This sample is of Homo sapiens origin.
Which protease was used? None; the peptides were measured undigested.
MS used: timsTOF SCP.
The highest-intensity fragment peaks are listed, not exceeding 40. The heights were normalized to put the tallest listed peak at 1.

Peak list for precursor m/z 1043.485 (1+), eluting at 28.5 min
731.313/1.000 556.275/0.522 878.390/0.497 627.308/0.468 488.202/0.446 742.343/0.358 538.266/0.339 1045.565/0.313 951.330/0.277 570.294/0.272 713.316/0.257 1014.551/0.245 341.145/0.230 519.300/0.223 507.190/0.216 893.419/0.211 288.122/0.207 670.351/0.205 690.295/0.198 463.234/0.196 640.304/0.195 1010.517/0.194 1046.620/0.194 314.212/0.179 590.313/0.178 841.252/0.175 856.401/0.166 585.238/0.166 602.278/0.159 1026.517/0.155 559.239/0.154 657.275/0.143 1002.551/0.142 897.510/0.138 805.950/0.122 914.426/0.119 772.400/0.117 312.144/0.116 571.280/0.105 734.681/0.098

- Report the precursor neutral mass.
  Mass (neutral) 1042.478 Da, computed as (m/z − 1.00728) × 1.

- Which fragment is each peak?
  y4 556.275; y5 627.308; y6 742.343; b5 488.202; b7 731.313; b8 878.390; y4-18 538.266; b7-18 713.316

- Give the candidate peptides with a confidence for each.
  TAEDAKDFF
ID confidence: 98%

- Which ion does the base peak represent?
  The identity of the m/z 731.313 peak is b7: the first 7 residues (TAEDAKD), charge 1+.

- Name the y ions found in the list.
  y4, y5 and y6.

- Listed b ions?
  b5, b7 and b8.

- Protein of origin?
  Prefoldin subunit 5 (PFDN5, Q99471), residues 95 to 103.